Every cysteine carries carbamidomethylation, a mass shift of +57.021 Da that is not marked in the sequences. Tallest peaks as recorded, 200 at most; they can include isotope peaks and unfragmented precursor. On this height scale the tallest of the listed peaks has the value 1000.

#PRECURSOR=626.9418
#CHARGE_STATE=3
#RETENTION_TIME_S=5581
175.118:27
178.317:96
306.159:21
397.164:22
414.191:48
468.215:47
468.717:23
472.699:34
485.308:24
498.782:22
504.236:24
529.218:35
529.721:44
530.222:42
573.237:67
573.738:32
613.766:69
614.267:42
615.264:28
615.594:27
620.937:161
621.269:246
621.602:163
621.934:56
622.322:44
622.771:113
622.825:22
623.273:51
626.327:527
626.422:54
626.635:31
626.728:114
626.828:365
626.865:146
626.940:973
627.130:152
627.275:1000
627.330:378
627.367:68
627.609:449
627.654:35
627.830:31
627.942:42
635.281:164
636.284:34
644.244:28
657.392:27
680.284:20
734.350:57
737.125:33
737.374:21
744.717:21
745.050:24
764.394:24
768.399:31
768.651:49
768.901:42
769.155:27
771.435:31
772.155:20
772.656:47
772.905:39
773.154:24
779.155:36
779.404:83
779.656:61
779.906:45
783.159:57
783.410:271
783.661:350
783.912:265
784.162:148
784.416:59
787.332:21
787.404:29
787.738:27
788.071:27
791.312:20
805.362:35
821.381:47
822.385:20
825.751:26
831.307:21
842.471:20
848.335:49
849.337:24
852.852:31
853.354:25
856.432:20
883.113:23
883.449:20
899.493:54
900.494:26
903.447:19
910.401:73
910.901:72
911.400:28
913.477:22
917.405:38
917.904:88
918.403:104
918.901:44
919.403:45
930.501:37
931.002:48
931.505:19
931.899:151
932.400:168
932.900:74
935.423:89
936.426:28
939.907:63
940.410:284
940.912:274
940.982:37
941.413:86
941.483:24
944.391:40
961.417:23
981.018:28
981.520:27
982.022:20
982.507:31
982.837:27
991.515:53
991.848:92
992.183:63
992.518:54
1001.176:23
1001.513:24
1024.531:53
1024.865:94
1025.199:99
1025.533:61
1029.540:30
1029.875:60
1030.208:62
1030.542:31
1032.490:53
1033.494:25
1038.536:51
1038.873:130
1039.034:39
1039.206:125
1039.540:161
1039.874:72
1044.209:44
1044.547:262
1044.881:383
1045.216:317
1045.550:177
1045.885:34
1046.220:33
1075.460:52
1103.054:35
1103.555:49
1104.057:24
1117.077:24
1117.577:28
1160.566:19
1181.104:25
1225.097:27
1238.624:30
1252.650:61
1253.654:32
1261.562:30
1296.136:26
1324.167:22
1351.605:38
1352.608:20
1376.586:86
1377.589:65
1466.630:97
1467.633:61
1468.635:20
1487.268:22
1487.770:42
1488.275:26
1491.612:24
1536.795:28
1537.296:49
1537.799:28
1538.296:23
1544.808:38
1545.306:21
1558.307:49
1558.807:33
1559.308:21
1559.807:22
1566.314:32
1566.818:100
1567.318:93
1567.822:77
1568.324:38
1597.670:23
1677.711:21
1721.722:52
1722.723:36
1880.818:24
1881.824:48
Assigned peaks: 175.118 y1 +R; 306.159 y2 +M; 635.281 y5 +DDV; 734.350 y6 +V; 821.381 y7 +S; 935.423 y8 +N; 468.215 y8^2; 504.236 z4; 805.362 z7 +SVD; 1032.490 z9 +LN; 1351.605 z12 +DFG; 1466.630 z13 +D; 1597.670 z14 +M; 397.164 b3 +QHM; 831.307 b7; 944.391 b8 +L; 472.699 b8^2; 529.721 b9^2 +N; 573.237 b10^2 +S; 622.771 b11^2 +V; 680.284 b12^2 +D; 787.332 b14^2 +DV; 852.852 b15^2 +M; 414.191 c3 +QHM; 529.218 c4 +D; 644.244 c5 +D; 791.312 c6 +F; 848.335 c7 +G; 961.417 c8 +L; 1075.460 c9 +N; 1261.562 c11 +SV; 1376.586 c12 +D; 1491.612 c13 +D; 1721.722 c15 +VM; 1033.494 z9+H; 1352.608 z12+H; 1467.633 z13+H; 613.766 b11-H2O^2; 620.937 precursor-H2O^3; 621.269 precursor-NH3^3; 626.940 precursor^3; 939.907 precursor^2; 468.717 y8^2+i; 530.222 b9^2+i; 573.738 b10^2+i; 614.267 b11-H2O^2+i; 621.602 precursor-NH3^3+i; 621.934 precursor-NH3^3+2i; 623.273 b11^2+i; 627.275 precursor^3+i; 627.609 precursor^3+2i; 627.942 precursor^3+3i; 636.284 y5+i; 822.385 y7+i; 849.337 c7+i; 853.354 b15^2+i; 936.426 y8+i; 1377.589 c12+i; 1468.635 z13+H+i; 1722.723 c15+i
Putative IDs:
* QHMDDFGLNSVDDVMR | 99%
Modified residues: none
Calculated mass: 1877.8036 Da
Error: -0.0 ppm
Bond coverage: 14 of 15
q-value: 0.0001
Measured neutral mass: 1877.804 Da

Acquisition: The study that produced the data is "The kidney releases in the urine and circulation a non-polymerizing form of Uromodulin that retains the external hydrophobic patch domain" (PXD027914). Experimental condition: organism: Homo sapiens; method: Orbitrap Fusion Lumos, trypsin digest, EThcD. Protein digestion was performed with trypsin. Fragmentation type: EThcD.